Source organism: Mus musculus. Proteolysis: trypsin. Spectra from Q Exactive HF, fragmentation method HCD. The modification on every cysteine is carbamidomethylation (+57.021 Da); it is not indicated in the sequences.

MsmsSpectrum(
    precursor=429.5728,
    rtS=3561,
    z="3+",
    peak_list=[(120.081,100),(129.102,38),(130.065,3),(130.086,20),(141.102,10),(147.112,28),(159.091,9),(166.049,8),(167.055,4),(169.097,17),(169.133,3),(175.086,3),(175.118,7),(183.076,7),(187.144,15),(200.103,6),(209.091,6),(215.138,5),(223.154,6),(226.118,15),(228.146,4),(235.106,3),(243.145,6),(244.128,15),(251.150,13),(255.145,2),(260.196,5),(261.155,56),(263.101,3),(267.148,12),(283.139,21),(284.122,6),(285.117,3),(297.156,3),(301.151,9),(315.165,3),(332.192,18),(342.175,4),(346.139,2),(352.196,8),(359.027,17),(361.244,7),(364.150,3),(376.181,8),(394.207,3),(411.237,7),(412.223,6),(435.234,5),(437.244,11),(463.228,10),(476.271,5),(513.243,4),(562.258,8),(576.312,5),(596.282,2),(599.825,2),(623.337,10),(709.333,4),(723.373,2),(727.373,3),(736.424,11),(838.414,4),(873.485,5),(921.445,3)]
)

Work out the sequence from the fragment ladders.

The neutral mass calculated from the precursor m/z 429.5728 and charge 3+ is 1285.697 Da.

y series, read from the C-terminus, beginning at water plus a proton (19.018):
y1 147.112: +128.094 = K
y2 260.196: +113.084 = L/I
y3 361.244: +101.048 = T
y4 476.271: +115.027 = D
y5 623.337: +147.066 = F
y6 736.424: +113.087 = L/I
y7 873.485: +137.061 = H
The last y ion falls 413.22 short of MH+, which corresponds to a gap, not read here

The b-ion series, read from the N-terminus, with a start of 1.007 (one proton):
b2 200.103: +199.096 = a mass that would fit A + Q
b3 301.151: +101.048 = T

b 301.151 plus y 873.485 differs from the neutral mass plus two protons by 113.08 = L/I

What the steps support is {199.096}TLHLFDTLK; they leave the rest open. Read L as L or I.

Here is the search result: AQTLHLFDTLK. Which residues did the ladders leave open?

- AQ: calculated 199.096, observed 199.096
Whole peptide: calculated 1285.703 Da, measured 1285.697.

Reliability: 0.99
Ions assigned:
| m/z | ion |
|---|---|
| 120.081 | immonium F |
| 129.102 | y1-18 |
| 130.086 | y1-17 |
| 147.112 | y1 |
| 183.076 | b2-17 |
| 187.144 | int. TL-28 |
| 200.103 | b2 |
| 215.138 | int. TL |
| 223.154 | int. LH-28 |
| 235.106 | int. FD-28 |
| 251.150 | int. LH |
| 260.196 | y2 |
| 263.101 | int. FD |
| 283.139 | b3-18 |
| 284.122 | b3-17 |
| 301.151 | b3 |
| 346.139 | int. FDT-18 |
| 352.196 | int. TLH |
| 361.244 | y3 |
| 364.150 | int. FDT |
| 437.244 | y7(2+) |
| 476.271 | y4 |
| 513.243 | int. HLFD |
| 599.825 | y10-17(2+) |
| 623.337 | y5 |
| 736.424 | y6 |
| 873.485 | y7 |